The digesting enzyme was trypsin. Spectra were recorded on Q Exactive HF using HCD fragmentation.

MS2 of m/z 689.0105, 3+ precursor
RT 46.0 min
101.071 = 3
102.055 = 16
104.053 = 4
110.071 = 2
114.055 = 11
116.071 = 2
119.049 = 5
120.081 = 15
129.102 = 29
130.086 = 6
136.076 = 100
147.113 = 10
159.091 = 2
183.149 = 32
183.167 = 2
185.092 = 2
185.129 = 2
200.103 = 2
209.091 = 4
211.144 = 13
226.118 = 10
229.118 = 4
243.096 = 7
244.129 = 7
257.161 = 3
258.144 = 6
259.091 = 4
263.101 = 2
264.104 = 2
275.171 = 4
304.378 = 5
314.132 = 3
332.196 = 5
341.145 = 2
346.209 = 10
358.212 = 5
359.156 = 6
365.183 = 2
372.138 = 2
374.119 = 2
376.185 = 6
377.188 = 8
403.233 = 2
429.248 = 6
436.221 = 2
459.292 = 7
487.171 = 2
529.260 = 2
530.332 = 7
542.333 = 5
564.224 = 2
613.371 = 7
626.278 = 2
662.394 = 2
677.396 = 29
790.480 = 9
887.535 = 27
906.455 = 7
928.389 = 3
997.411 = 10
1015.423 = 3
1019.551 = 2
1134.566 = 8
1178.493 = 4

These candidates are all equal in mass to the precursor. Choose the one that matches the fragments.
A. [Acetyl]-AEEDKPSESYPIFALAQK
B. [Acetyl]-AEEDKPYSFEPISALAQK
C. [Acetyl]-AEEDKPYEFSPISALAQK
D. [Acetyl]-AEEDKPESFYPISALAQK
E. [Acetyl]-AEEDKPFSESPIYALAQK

Answer: A, [Acetyl]-AEEDKPSESYPIFALAQK.

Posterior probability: 0.99
Ions assigned:
mz,ion
147.113,y1 +K
275.171,y2 +Q
346.209,y3 +A
459.292,y4 +L
530.332,y5 +A
677.396,y6 +F
790.480,y7 +I
887.535,y8 +P
114.055,b1 +[Acetyl]-A
243.096,b2 +E
372.138,b3 +E
487.171,b4 +D
928.389,b8
1015.423,b9 +S
1178.493,b10 +Y
129.102,y1-H2O
130.086,y1-NH3
257.161,y2-H2O
258.144,y2-NH3
997.411,b9-H2O
183.149,PI-CO internal
185.092,PS internal
185.129,AL internal
200.103,AQ internal
211.144,PI internal
244.129,DK internal
259.091,EE internal
314.132,PSE internal
332.196,IFA internal
358.212,PIF internal
374.119,EED internal
403.233,FALA internal
429.248,PIFA internal
542.333,PIFAL internal
613.371,PIFALA internal
101.071,Q immonium
102.055,E immonium
120.081,F immonium
136.076,Y immonium